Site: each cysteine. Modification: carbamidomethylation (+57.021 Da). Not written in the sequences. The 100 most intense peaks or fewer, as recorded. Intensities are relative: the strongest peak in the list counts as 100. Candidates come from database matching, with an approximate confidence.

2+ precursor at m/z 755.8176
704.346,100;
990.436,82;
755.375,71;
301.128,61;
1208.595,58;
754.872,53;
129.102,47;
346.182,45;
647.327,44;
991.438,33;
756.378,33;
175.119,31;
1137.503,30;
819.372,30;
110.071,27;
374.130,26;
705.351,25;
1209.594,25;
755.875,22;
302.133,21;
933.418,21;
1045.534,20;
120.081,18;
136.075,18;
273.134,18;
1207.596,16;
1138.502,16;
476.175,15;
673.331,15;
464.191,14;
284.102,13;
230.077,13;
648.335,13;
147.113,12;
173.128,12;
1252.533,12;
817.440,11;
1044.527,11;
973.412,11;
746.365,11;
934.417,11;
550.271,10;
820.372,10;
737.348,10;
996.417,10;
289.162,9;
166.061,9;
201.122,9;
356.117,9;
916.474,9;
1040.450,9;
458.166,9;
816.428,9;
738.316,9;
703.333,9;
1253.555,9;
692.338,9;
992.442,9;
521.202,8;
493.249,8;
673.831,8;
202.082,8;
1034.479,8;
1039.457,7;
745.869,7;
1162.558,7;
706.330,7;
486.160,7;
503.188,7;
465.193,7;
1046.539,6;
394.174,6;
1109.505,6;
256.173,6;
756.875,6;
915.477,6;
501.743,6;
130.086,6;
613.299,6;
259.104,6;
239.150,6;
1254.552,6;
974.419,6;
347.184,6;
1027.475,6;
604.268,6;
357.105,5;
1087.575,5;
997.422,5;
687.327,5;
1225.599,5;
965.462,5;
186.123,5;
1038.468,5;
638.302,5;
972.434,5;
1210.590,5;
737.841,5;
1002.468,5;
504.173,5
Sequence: GSNDFGNDGPGFGNR
Probability correct: 0.99
Runners-up: n/a
PTMs: none
Backbone bonds with an ion: 12 of 14
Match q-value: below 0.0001
Measured neutral mass: 1509.621 Da
Fragment matches: [(175.119, "y1"), (289.162, "y2"), (346.182, "y3"), (493.249, "y4"), (550.271, "y5"), (647.327, "y6"), (704.346, "y7"), (819.372, "y8"), (933.418, "y9"), (990.436, "y10"), (1137.503, "y11"), (1252.533, "y12"), (259.104, "b3"), (374.130, "b4"), (521.202, "b5"), (972.434, "y10-H2O"), (973.412, "y10-NH3"), (356.117, "b4-H2O"), (357.105, "b4-NH3"), (503.188, "b5-H2O"), (504.173, "b5-NH3"), (202.082, "internal-SN"), (230.077, "internal-ND"), (120.081, "imm(F)"), (347.184, "y3 isotope"), (648.335, "y6 isotope"), (705.351, "y7 isotope"), (820.372, "y8 isotope"), (934.417, "y9 isotope"), (974.419, "y10-NH3 isotope"), (991.438, "y10 isotope"), (992.442, "y10 2nd isotope"), (1138.502, "y11 isotope")]
Apparently also in the isolation window: YHYEVLVNEGER [z=2] - b2 301.128, b3 464.191, y5 604.268, y6 703.333, y9 1044.527, y10 1207.596

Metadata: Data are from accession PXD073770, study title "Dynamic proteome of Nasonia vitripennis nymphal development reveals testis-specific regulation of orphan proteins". This one is from Nasonia vitripennis. The proteins were cleaved with trypsin. MS/MS acquired on Q Exactive HF.